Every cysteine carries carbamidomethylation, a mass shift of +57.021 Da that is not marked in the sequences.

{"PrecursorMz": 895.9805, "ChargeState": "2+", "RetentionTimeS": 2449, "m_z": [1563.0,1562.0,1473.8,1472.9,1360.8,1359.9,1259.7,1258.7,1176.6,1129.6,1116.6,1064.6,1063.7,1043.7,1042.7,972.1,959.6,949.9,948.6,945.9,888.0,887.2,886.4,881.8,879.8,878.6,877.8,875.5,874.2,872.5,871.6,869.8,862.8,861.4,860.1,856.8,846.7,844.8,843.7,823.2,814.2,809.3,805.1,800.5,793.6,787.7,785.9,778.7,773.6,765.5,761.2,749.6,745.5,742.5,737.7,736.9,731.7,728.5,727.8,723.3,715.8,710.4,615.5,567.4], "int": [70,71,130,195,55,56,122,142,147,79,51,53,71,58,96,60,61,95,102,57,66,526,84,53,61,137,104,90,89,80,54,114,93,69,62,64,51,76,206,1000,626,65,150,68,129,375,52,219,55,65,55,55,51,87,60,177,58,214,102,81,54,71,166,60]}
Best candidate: TKAQSVIDKASETLTAQ 99%
Calculated monoisotopic mass: 1789.9422 Da
Error: +2.4 ppm
Backbone bonds with an ion: 11 of 16
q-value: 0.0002
Measured neutral mass: 1789.946 Da
Order taken from the database: T1-K2, A3-V6, K9-A10
Peak labels:
| m/z | ion |
|---|---|
| 615.5 | b6 |
| 710.4 | b7-H2O |
| 728.5 | b7 |
| 736.9 | b14++ or y14-H2O++ |
| 749.6 | y7 |
| 787.7 | b15++ |
| 814.2 | b16-H2O++ |
| 823.2 | b16++ |
| 843.7 | b8 |
| 844.8 | b8 13C |
| 887.2 | precursor-H2O++ |
| 948.6 | y9 |
| 1042.7 | b10 |
| 1043.7 | b10 13C |
| 1063.7 | y10 |
| 1064.6 | y10 13C |
| 1129.6 | b11 |
| 1176.6 | y11 |
| 1258.7 | b12 |
| 1259.7 | b12 13C |
| 1359.9 | b13 |
| 1360.8 | b13 13C |
| 1472.9 | b14 |
| 1562.0 | y15 |
| 1563.0 | y15 13C |

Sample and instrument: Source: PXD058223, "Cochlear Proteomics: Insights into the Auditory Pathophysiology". This sample is of Mus musculus origin. Cochlear proteomes of adult mice with normal hearing and with noise-induced hearing loss (after 130 dB SPL white noise) were compared, with neonatal mice as a third group. The aim was to find proteins and pathways linked to hearing loss and regeneration. Proteolysis: trypsin. Mass spectrometer LTQ Orbitrap Velos, fragmentation CID. Fragment masses are of low resolution, good to about 0.5 m/z.